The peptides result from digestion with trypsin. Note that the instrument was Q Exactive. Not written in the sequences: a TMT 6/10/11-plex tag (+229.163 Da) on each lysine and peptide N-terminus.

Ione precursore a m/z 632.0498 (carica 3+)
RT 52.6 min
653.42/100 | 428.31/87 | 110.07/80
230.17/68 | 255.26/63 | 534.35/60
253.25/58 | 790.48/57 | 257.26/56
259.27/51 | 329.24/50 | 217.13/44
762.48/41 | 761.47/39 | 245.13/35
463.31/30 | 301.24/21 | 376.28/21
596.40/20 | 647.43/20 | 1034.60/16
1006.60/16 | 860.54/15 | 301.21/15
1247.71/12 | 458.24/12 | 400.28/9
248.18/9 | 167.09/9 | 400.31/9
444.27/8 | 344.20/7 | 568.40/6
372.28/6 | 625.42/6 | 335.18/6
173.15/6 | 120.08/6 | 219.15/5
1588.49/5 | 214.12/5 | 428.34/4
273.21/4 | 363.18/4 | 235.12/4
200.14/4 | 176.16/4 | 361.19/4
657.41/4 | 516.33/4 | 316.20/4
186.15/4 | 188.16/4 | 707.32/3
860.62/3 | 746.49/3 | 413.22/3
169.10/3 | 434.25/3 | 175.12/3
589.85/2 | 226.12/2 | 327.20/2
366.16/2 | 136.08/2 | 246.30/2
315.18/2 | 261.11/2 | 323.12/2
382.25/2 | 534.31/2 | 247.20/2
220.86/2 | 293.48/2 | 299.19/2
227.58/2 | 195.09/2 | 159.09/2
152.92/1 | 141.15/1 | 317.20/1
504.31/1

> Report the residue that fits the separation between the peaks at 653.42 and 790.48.
The peaks are 137.06 apart, matching histidine (H) with residue mass 137.06.

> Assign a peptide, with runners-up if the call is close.
VVPAGHPFVNIASK
Probability: 0.99
Could also be: none

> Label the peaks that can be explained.
110.07  H immonium
120.08  F immonium
167.09  internal-GH-CO
169.10  internal-PA
195.09  internal-GH
214.12  internal-VN
217.13  internal-PF-CO
226.12  internal-PAG
230.17  intact tag
235.12  internal-HP
245.13  internal-PF
301.24  a1
327.20  internal-VNI
329.24  b1
344.20  internal-PFV
361.19  internal-FVN
363.18  internal-PAGH
376.28  y1
400.31  a2
428.31  b2
444.27  b7(2+)
458.24  internal-PFVN
463.31  y2
504.31  y7(2+)
516.33  y3-H2O
534.35  y3
568.40  a4
596.40  b4
625.42  a5
647.43  y4
653.42  b5
761.47  y5
762.48  a6
790.48  b6
860.54  y6
1006.60  a8
1034.60  b8
1247.71  b10

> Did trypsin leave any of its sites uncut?
None were missed.

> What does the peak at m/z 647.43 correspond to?
That peak, m/z 647.43, is y4: the last 4 residues (IASK), charge 1+.